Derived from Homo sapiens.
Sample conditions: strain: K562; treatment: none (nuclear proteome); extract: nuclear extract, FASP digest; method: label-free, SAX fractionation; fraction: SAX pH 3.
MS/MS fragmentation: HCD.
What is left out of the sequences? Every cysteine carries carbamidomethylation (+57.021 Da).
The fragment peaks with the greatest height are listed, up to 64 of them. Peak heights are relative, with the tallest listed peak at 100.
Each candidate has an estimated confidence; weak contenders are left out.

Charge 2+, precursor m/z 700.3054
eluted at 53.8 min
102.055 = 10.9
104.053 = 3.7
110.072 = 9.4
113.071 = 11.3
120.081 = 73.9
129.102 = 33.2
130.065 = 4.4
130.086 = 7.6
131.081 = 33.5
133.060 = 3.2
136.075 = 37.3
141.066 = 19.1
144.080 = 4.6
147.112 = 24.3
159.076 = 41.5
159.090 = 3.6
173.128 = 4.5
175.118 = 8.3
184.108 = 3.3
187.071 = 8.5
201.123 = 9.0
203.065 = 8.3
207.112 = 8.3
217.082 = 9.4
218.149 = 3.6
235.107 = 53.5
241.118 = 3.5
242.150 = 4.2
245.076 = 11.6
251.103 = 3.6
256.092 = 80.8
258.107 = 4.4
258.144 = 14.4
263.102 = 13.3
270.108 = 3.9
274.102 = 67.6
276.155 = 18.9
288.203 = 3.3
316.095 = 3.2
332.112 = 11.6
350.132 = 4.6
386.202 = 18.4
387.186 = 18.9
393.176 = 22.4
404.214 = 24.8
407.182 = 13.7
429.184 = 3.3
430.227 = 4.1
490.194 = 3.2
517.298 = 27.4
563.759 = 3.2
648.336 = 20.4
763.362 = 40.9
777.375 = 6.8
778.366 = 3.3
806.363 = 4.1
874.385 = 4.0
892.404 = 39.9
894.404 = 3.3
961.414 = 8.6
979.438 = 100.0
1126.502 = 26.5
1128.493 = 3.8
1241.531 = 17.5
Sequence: ASDFSEDMLQEK
Match probability: 99%
Other contenders: none in contention
PTMs: none
Precursor error: -0.8 ppm
Intensity explained: 80%
Cleavages seen: 10 of 11
Taxon: Homo sapiens
Residues the ladder does not order: A1-S2
Peak assignments: imm. E = 102.06, imm. M = 104.05, imm. F = 120.08, y1-H2O = 129.10, y1-NH3 = 130.09, a2 = 131.08, b2-H2O = 141.07, y1 = 147.11, b2 = 159.08, internal SD = 203.07, internal FS-CO = 207.11, internal SE = 217.08, internal FS = 235.11, internal LQ = 242.15, internal ED = 245.08, b3-H2O = 256.09, internal QE = 258.11, y2-H2O = 258.14, internal DF = 263.10, b3 = 274.10, y2 = 276.16, internal SDF = 350.13, y3-H2O = 386.20, y3-NH3 = 387.19, y3 = 404.21, b5-H2O = 490.19, y4 = 517.30, y9^2 = 563.76, y5 = 648.34, y6 = 763.36, y7 = 892.40, y8 = 979.44, y9 = 1126.50, y10 = 1241.53